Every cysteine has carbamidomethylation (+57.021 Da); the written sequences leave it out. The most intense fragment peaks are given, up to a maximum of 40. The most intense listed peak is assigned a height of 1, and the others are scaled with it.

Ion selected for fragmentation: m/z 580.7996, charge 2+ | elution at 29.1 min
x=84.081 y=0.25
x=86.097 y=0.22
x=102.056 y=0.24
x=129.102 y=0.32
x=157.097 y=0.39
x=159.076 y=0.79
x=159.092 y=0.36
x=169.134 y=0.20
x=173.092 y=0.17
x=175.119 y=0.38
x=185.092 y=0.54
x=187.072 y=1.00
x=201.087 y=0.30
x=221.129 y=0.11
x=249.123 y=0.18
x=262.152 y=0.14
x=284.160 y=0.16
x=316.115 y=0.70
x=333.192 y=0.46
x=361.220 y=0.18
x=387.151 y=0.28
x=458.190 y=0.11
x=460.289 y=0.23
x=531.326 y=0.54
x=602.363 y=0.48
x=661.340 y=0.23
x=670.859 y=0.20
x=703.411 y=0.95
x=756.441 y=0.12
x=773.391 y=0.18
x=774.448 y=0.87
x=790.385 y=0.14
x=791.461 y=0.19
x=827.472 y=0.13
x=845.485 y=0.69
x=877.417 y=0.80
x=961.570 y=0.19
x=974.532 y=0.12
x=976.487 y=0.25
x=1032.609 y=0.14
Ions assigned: y1 +R = 175.12, y2 +S = 262.15, y3 +V = 361.22, y4 +V = 460.29, y5 +A = 531.33, y6 +A = 602.36, y7 +T = 703.41, y8 +A = 774.45, y9 +A = 845.49, y10 +E = 974.53, b2 +DA = 187.07, b3 +E = 316.12, b4 +A = 387.15, b5 +A = 458.19, y8-18 = 756.44, y9-18 = 827.47, a2 = 159.08, internal-AT = 173.09, internal-AE = 201.09, immonium E = 102.06
Matches:
1) DAEAATAAVVSR, probability 99%
PTMs: none
Chemical formula: C47H81N15O19
Theoretical neutral mass: 1159.5833 Da
Precursor error: +1.1 ppm
Share of listed intensity explained: 60%
Bond coverage: 10 of 11
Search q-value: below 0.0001
Protein: Uroporphyrin-III C-methyltransferase (hemD, Q0RS15)
Residues: 72-83
Organism: Frankia alni
Precursor neutral mass: 1159.585 Da
Probable second peptide in the scan: SPVSETAWQR, charge 2, m/z 580.79; its peaks: b2 = 185.09, b3 = 284.16, y5 = 661.34, y6 = 790.39, y7 = 877.42, y8 = 976.49

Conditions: Sampled organism(s): Frankia alni ACN14a. The protein sample was treated with trypsin for digestion. Acquisition instrument: Q Exactive.